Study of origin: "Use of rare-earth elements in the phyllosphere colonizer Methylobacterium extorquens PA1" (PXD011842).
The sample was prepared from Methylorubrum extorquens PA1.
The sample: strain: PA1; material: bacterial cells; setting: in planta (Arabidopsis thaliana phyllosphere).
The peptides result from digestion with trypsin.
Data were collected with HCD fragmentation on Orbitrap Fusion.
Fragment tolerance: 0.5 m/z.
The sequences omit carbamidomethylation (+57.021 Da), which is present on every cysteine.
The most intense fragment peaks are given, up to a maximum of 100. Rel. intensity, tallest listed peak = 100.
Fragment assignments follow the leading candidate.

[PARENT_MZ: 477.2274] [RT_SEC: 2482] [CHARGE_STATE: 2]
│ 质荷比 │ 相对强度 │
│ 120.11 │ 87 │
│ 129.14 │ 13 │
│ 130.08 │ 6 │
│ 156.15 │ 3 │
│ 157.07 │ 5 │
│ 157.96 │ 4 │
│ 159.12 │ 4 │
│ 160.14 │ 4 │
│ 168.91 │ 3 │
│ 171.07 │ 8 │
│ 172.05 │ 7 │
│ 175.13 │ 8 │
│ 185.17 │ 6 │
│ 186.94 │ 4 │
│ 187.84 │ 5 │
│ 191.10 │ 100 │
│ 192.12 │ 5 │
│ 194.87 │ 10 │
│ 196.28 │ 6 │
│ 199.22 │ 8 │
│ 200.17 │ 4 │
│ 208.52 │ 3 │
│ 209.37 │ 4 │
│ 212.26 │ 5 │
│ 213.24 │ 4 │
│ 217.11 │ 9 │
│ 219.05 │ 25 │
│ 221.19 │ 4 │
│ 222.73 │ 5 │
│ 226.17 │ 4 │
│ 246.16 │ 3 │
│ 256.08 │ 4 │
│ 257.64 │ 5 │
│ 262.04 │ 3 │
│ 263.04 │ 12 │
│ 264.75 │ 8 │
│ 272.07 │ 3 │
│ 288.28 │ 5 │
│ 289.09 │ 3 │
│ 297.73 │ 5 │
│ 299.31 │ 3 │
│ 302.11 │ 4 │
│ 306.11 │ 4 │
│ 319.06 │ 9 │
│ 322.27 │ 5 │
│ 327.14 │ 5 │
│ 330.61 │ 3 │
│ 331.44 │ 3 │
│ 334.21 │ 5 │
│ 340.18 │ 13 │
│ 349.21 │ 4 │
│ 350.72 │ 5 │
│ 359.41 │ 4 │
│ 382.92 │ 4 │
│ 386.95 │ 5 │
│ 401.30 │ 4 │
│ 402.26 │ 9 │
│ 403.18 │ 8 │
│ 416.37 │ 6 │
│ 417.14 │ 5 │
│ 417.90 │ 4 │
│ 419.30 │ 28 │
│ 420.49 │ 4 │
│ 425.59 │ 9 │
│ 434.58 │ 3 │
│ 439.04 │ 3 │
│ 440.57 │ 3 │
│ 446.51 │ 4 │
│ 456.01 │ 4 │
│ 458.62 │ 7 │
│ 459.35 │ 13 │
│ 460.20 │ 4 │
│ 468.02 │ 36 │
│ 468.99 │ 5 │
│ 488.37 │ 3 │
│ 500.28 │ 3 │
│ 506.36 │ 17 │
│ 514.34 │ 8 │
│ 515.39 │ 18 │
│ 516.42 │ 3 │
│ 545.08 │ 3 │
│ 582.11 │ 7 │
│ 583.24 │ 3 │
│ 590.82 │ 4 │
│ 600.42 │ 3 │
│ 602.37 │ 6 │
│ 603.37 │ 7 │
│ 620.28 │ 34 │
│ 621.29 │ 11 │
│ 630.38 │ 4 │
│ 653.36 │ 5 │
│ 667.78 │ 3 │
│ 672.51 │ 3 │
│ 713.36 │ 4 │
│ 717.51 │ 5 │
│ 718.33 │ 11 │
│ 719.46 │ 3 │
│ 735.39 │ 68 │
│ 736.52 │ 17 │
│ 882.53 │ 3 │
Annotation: y1 at 175.13 | y2 at 322.27 | y3 at 419.30 | y4 at 506.36 | y5 at 620.28 | y6 at 735.39 | y7 at 882.53 | b2 at 219.05 | b3 at 334.21 | y3-H2O at 401.30 | y3-NH3 at 402.26 | y5-H2O at 602.37 | y6-NH3 at 718.33 | a2 at 191.10 | p-H2O++ at 468.02 | imm(F) at 120.11 | y3 13C at 420.49 | y5 13C at 621.29 | y6-NH3 13C at 719.46 | y6 13C at 736.52
Suggested sequence: AFDNSPFR, confident
Modified residues: none
Elemental formula: C43H60N12O13
Error: -0.0 ppm
Cleavages seen: 7 of 7